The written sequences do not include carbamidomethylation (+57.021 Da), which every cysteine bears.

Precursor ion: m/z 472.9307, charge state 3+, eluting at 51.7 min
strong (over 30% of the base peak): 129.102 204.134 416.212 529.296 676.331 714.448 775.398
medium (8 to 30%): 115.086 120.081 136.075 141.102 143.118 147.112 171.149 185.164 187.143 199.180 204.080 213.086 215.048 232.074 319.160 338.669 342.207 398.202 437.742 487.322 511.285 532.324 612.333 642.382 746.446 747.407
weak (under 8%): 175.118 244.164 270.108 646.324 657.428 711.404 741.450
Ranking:
#1 KIETGM(+15.99)VILPDGK, probability 99%
PTMs: oxidation on M6 | Chemical formula: C62H109N15O20S | Error: +0.6 ppm | Backbone bonds with an ion: 7 of 12 | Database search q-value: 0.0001 | Protein: NADH:flavin oxidoreductase/NADH oxidase N-terminal domain-containing protein (AXG93_4123s1130, A0A176WJK5) | Residues: 140-152 | Species: Marchantia polymorpha | Neutral mass: 1415.770 Da | Order not fixed by the main ion series: K1-G5
Ions assigned: 529.296: b5 | 416.212: y4 | 204.134: y2 | 775.398: b7 | 676.331: b6 | 129.102: y1-H2O | 642.382: y6 | 338.669: b6++ | 511.285: b5-H2O | 147.112: y1 | 398.202: y4-H2O | 319.160: y3 | 612.333: b6-CH4SO | 213.086: int. PD | 747.407: a7 | 711.404: b7-CH4SO | 270.108: int. PDG | 741.450: y7

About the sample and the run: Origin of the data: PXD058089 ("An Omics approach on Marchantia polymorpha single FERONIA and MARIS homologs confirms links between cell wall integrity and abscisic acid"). Source organism: Marchantia polymorpha. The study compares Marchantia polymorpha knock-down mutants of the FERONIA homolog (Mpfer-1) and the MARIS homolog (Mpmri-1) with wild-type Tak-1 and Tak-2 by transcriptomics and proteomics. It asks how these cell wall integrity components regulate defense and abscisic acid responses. Sample conditions: run type: fraction series; material: thallus with rhizoids; pooled conditions: Tak-1, Tak-2, Mpfer-1, Mpmri-1; extract: strong cation exchange fractionation; fraction: SCX fraction 7. The protease here was trypsin. Acquired on Q Exactive Plus with HCD.